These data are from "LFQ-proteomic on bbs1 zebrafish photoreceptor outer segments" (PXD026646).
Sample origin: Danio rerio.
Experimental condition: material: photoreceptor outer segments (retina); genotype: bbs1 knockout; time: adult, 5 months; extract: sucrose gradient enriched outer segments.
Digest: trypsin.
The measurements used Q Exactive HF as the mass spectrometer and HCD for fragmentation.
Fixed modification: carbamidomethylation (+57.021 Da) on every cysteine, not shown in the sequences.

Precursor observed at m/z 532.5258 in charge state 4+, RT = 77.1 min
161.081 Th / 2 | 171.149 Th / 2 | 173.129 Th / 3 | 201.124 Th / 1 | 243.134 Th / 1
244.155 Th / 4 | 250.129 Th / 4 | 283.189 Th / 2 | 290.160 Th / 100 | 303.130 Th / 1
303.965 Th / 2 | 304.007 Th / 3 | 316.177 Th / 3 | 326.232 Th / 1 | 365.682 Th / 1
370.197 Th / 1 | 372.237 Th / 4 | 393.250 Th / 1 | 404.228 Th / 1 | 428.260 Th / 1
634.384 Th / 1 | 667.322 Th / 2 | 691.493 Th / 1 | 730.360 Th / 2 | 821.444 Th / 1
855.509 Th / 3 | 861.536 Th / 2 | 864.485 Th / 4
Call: HHIVNEMNQYNLQLFVK (90%)
Elemental formula: C96H147N27O26S | Calculated monoisotopic mass: 2126.0731 Da | Precursor error: +0.5 ppm | Cleavages seen: 4 of 16 | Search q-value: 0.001 | Protein: Protein NDRG1a isoform X1 (ndrg1a, A0AC58HZ95) | Location: 210-226 | Organism: Danio rerio | Observed mass: 2126.074 Da
Assigned peaks:
m/z 393.250: y(3)
m/z 634.384: y(5)
m/z 861.536: y(7)
m/z 730.360: b(6)
m/z 365.682: b(6)(2+)
m/z 370.197: b(3)-18